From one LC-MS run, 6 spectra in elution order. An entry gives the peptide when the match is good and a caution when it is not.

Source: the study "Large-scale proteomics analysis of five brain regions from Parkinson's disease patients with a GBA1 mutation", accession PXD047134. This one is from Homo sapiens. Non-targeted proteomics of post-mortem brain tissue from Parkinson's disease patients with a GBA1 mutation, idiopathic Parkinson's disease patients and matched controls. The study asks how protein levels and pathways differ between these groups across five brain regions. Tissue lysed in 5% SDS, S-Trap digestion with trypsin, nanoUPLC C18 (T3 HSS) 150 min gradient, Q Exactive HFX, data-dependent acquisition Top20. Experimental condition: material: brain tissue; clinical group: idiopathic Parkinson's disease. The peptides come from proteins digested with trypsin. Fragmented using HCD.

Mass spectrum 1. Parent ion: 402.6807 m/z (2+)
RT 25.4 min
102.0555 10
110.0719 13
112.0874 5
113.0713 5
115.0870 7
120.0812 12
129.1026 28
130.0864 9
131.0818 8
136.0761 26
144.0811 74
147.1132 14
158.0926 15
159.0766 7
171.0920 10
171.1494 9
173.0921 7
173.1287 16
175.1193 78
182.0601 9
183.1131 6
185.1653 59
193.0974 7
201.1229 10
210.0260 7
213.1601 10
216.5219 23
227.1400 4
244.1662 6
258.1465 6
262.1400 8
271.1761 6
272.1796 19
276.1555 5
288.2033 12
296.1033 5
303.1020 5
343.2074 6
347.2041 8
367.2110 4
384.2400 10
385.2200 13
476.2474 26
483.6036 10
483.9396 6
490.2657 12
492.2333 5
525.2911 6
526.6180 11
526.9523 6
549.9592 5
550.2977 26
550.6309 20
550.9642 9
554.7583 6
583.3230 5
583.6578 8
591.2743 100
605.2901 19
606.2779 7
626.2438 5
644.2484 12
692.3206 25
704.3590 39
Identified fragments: none made
Best hit: unknown
Observed mass: 803.347 Da

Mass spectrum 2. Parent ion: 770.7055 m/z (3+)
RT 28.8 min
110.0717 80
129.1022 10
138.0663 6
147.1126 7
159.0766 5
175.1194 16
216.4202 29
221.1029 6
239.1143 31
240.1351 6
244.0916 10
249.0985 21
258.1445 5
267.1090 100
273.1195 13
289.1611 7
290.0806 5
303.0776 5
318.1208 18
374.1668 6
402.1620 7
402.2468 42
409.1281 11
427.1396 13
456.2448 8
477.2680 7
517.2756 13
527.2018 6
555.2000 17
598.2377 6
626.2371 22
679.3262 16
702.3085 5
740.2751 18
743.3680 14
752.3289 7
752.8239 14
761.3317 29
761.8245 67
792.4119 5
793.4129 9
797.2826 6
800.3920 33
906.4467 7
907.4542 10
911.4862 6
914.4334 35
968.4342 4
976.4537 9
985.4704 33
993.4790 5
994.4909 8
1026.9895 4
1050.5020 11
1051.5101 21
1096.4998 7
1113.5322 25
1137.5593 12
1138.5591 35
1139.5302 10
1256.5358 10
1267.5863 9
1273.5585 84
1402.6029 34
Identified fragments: none made
Best hit: unidentified
Observed mass: 2309.095 Da
Seems to contain ions of: TGNESGSNLSDSGSVK, charge 2, m/z 769.85; its peaks: 147.1126 is y1, 159.0766 is b2, 273.1195 is b3, 402.1620 is b4, 477.2680 is y5, 679.3262 is y7, 792.4119 is y8, 906.4467 is y9, 993.4790 is y10, 1050.5020 is y11

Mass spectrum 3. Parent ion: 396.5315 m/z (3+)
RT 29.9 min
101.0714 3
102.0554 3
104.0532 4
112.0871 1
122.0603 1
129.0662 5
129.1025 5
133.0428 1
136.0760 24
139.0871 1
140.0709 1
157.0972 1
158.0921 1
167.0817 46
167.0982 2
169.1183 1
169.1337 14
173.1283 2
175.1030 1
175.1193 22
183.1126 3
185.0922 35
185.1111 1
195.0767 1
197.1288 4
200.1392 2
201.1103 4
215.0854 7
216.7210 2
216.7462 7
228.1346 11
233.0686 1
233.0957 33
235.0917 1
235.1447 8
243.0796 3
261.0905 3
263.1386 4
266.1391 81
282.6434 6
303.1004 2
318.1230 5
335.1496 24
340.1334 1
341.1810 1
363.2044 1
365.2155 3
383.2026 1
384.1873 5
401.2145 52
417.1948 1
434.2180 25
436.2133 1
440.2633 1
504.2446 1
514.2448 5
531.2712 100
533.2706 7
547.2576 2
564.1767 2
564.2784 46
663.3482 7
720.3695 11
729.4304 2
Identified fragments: none made
Best hit: none found
Observed mass: 1186.573 Da
Seems to contain ions of: AGVYPER, charge 2, m/z 396.21; its peaks: 129.0662 is b2, 175.1193 is y1, 228.1346 is b3, 401.2145 is y3, 564.2784 is y4, 663.3482 is y5, 720.3695 is y6

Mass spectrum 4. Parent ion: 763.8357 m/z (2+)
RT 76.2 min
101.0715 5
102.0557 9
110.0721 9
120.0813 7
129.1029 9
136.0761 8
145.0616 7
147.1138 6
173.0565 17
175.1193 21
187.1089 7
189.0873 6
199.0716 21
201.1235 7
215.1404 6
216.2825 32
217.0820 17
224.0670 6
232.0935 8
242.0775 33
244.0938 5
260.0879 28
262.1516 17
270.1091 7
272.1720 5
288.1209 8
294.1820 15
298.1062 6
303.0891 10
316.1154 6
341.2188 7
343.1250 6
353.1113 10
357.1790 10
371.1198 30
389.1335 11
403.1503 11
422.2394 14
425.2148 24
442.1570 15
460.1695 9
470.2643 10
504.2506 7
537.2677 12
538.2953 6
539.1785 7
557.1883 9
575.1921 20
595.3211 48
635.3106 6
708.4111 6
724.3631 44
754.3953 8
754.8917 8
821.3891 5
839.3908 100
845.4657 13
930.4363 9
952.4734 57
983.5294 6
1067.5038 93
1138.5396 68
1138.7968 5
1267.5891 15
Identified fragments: none made
Best hit: none found
Observed mass: 1525.657 Da

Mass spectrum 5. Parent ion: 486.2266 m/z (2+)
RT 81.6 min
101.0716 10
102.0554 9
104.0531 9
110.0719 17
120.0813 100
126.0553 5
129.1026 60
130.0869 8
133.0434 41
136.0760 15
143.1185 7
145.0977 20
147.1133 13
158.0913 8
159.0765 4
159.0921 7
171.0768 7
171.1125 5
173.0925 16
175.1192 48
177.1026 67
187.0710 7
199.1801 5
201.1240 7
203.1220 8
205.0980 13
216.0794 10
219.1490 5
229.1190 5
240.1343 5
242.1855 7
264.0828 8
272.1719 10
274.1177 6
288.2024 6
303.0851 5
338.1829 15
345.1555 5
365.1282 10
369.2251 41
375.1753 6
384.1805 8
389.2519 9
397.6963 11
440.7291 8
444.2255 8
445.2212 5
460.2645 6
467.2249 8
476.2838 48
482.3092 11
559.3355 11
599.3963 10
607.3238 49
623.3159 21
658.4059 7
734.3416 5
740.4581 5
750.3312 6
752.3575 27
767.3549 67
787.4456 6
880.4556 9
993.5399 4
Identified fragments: 175.1192 is y1 +R, 288.2024 is y2 +L, 389.2519 is y3 +T, 476.2838 is y4 +S, 607.3238 is y5 +M, 767.3549 is y6 +C(+57.02), 384.1805 is y6(2+), 205.0980 is b2 +GF, 365.1282 is b3 +C(+57.02), 158.0913 is y1-17, 750.3312 is y6-17, 375.1753 is y6-18(2+), 177.1026 is a2, 104.0531 is immonium M, 120.0813 is immonium F, 133.0434 is immonium C(cam)
Best hit: GFC(+57.02)MSTLR
Assignment confidence: 99%
Calculated mass: 970.4365 Da | Mass error: +2.3 ppm | From protein: WD repeat-containing protein 48 (WDR48, Q8TAF3) | Observed mass: 970.439 Da | Order not fixed by the main ion series: G1-F2

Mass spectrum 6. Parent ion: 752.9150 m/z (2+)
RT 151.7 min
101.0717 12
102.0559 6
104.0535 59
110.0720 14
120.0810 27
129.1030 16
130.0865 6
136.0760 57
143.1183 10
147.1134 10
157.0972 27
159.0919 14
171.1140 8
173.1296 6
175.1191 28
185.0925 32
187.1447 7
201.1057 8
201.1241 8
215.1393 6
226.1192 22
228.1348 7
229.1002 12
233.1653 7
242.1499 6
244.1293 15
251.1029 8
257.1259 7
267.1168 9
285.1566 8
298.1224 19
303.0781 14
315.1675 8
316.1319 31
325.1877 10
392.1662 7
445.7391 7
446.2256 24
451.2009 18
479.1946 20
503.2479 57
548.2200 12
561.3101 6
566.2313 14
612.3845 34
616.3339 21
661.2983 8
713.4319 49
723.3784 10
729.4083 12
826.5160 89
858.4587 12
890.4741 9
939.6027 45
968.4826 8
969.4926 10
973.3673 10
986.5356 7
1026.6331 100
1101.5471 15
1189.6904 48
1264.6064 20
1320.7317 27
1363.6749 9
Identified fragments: none made
Best hit: unknown
Observed mass: 1503.815 Da